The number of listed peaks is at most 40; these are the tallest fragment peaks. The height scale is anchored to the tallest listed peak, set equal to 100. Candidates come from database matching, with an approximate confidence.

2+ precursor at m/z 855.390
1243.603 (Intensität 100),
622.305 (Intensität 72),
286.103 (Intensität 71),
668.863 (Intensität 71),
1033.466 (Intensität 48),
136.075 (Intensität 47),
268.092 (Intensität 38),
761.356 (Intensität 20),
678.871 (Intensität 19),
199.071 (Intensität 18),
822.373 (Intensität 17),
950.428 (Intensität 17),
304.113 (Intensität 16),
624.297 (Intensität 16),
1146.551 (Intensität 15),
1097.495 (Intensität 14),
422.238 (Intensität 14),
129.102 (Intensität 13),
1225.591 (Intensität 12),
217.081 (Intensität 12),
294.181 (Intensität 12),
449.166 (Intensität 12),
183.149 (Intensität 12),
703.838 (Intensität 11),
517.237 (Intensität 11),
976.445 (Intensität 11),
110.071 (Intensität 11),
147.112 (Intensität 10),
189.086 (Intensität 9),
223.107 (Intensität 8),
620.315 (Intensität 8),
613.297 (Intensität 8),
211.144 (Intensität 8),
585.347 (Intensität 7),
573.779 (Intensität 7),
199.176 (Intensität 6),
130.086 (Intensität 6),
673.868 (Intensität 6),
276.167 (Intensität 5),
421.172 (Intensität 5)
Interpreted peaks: y1 at 147.112, y2 at 294.181, y4 at 422.238, y6 at 624.297, y7 at 761.356, y9 at 976.445, y10 at 1033.466, y10++ at 517.237, y11 at 1146.551, y11++ at 573.779, y12 at 1243.603, y12++ at 622.305, y13++ at 703.838, b2 at 217.081, b3 at 304.113, y1-H2O at 129.102, y1-NH3 at 130.086, y12-H2O at 1225.591, y12-H2O++ at 613.297, b2-H2O at 199.071, b3-H2O at 286.103, b4-H2O at 449.166, a2 at 189.086, PL-CO internal at 183.149, PL internal at 211.144, PLGSQH internal at 620.315, imm H at 110.071, imm Y at 136.075
Possible peptides:
  DTSYPLGSQHSDGAFK	near certain, 99%
Modifications: none
Intensity explained: 74%
Cleavages seen: 11 of 15
Organism: Homo sapiens
Precursor neutral mass: 1708.765 Da
Residues the ladder does not order: D1-T2, S8-Q9, S11-D12, G13-A14

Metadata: The biological material was derived from Homo sapiens. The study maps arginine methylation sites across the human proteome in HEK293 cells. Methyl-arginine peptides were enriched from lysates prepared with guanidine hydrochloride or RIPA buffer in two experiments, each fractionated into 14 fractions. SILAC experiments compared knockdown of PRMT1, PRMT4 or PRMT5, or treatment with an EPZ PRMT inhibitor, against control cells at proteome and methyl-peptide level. Conditions of this sample: strain: HEK293; material: cells; extract: total proteome; method: SILAC labelling; fraction: 01. enzyme=trypsin. How were the ions fragmented? By HCD.